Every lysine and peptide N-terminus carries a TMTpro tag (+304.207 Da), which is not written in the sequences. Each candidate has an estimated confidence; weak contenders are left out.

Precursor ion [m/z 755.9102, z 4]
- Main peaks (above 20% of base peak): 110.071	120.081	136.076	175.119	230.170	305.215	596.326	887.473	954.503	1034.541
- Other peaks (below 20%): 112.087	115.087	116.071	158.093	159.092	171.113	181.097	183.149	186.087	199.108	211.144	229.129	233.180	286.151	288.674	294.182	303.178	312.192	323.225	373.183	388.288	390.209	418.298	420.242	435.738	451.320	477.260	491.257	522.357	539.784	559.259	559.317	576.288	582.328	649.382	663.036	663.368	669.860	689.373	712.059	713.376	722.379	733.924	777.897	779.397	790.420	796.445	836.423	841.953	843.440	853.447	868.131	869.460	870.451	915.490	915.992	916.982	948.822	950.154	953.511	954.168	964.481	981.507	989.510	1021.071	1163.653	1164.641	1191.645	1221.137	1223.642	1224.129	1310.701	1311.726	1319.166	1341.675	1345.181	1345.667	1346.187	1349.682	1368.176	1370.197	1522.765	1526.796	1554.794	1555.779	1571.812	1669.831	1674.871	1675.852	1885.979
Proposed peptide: DRYGGQPLFSEKFPTLWSGAR
Est. probability: 0.99
PTMs: only the fixed ones
Molecular formula: C127[13C]14H212N32[15N]4O37
Theoretical neutral mass: 3019.6165 Da
Share of listed intensity explained: 66%
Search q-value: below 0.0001
Protein: Heterogeneous nuclear ribonucleoprotein U-like protein 2 (HNRNPUL2, Q1KMD3)
Position in protein: 262-282
Precursor neutral mass: 3019.612 Da
Peak labels: 112.087 is immonium R-NH3 | 120.081 is immonium F | 136.076 is immonium Y | 158.093 is y1-NH3 | 159.092 is immonium W | 171.113 is PT-CO internal | 175.119 is y1 | 181.097 is PT-H2O internal | 183.149 is PL-CO internal | 186.087 is GQ internal | 199.108 is PT internal | 211.144 is PL internal | 229.129 is y2-NH3 | 286.151 is y3-NH3 | 288.674 is b2^2 | 294.182 is PTL-H2O internal | 303.178 is y3 | 305.215 is whole tag | 312.192 is PTL internal | 373.183 is y4-NH3 | 390.209 is y4 | 420.242 is b1 | 491.257 is b6^2 | 539.784 is b7^2 | 559.259 is y5-NH3 | 559.317 is b2-NH3 | 576.288 is y5 | 596.326 is b8^2 | 649.382 is SEK internal | 663.036 is b12^3 | 663.368 is b12^3+i | 669.860 is b9^2 | 689.373 is y6 | 712.059 is b13^3 | 713.376 is b10^2 | 722.379 is b3-NH3 | 733.924 is y10^2 | 777.897 is b11^2 | 779.397 is b4-NH3 | 790.420 is y7 | 836.423 is b5-NH3 | 853.447 is b5 | 869.460 is y8-H2O | 870.451 is y8-NH3 | 887.473 is y8 | 915.490 is y13^2 | 915.992 is y13^2+i | 953.511 is a6 | 964.481 is b6-NH3 | 981.507 is b6 | 1034.541 is y9 | 1163.653 is a8 | 1191.645 is b8 | 1526.796 is a11 | 1554.794 is b11

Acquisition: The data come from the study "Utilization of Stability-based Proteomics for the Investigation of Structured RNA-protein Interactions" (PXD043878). Origin (species): Homo sapiens. Recorded for this sample: strain: LNCaP; material: nuclear lysate. Digestion was done with trypsin. How were the spectra acquired? On Orbitrap Exploris 480, using HCD.